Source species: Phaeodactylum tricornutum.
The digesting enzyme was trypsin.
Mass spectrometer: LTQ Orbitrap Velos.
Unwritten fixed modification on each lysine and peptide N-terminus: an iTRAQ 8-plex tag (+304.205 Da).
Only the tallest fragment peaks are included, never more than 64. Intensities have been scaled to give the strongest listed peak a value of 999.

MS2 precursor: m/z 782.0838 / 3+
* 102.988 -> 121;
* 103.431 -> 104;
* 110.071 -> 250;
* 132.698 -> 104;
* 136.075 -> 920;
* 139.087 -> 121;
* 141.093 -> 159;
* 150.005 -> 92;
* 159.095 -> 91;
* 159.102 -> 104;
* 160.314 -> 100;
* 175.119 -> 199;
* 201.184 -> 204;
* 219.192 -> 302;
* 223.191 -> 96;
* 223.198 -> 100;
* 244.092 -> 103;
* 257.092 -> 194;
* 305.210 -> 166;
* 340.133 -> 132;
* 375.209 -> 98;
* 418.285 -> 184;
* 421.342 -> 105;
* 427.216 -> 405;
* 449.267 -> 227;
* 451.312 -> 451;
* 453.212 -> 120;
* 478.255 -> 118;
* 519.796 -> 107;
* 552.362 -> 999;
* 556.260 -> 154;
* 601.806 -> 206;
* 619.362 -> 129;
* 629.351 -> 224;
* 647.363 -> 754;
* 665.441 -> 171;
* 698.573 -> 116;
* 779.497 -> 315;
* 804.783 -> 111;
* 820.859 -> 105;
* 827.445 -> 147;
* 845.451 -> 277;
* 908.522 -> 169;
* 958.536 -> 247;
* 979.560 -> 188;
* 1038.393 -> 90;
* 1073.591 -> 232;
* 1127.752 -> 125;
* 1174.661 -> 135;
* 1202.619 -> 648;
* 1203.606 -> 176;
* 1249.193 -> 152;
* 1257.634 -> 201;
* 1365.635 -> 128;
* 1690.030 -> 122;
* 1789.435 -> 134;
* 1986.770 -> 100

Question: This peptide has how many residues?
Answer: The peptide has 16 residues.

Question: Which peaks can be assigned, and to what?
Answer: 451.312 (y1+), 552.362 (y2+), 665.441 (y3+), 779.497 (y4+), 908.522 (y5+), 979.560 (y6+), 449.267 (b2+), 647.363 (b4+), 845.451 (b6+), 958.536 (b7+), 1073.591 (b8+), 1202.619 (b9+), 629.351 (b4-H2O+), 827.445 (b6-H2O+), 619.362 (a4+), 244.092 (internal EN), 427.216 (internal PTLD), 556.260 (internal PTLDE), 136.075 (Imm-Y), 305.210 (intact tag)

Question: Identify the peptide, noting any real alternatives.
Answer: GSPTPTLDEYAENITK
Match probability: 99%
Other possibilities: none in contention

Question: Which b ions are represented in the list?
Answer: b2, b4, b6, b7, b8 and b9.

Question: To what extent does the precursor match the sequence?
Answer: That is an error of -5.3 ppm, since the calculated m/z is 782.0879.

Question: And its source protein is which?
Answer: ATP-dependent clp protease ATP-binding subunit (clpC, A0A6B9XNB8), residues 167 to 182.

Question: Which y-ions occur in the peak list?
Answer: y1, y2, y3, y4, y5 and y6.